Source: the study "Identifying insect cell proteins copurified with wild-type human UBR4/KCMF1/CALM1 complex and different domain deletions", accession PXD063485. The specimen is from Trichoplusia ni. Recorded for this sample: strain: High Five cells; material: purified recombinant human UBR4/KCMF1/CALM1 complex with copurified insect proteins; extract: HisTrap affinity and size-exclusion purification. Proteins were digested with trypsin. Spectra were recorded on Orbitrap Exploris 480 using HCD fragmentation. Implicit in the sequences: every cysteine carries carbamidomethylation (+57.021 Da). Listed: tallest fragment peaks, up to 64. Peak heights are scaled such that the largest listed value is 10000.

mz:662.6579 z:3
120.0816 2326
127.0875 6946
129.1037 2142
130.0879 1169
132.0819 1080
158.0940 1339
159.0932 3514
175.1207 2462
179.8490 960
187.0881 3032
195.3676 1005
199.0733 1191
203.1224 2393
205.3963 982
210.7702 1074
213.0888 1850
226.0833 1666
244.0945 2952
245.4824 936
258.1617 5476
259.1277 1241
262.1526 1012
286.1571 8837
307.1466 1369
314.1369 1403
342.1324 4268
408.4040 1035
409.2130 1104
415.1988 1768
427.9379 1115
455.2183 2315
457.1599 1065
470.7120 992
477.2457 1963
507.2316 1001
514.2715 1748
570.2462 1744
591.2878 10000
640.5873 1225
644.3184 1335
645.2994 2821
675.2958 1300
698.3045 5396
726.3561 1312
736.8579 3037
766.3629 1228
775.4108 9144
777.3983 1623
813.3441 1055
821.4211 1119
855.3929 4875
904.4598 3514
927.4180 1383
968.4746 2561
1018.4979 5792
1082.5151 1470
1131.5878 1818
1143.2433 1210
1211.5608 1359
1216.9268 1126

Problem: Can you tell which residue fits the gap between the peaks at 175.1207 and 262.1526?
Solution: Gap 87.0319: serine (S), residue mass 87.0320.

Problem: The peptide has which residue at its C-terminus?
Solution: That is arginine (R).

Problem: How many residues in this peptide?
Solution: 17 residues long.

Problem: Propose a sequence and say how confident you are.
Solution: VWLDPN[Deamidated]EINEIANTNSR
Estimated probability: 95%

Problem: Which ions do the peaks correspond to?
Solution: 591.2878 y5 | 775.4108 y7 | 286.1571 b2 | 1018.4979 y9 | 258.1617 a2 | 698.3045 int. PN[Deamidated]EINE | 855.3929 b7 | 342.1324 int. PN[Deamidated]E | 159.0932 W immonium | 904.4598 y8 | 736.8579 y13++ | 244.0945 int. NE | 645.2994 y6-NH3 | 968.4746 b8 | 175.1207 y1 | 455.2183 int. PN[Deamidated]EI | 477.2457 y4 | 213.0888 int. DP | 1131.5878 y10 | 415.1988 int. WLD | 514.2715 b4 | 226.0833 int. NE-H2O | 1082.5151 b9 | 1211.5608 b10 | 158.0940 y1-NH3 | 644.3184 y6-H2O | 726.3561 b6 | 457.1599 int. DPN[Deamidated]E | 262.1526 y2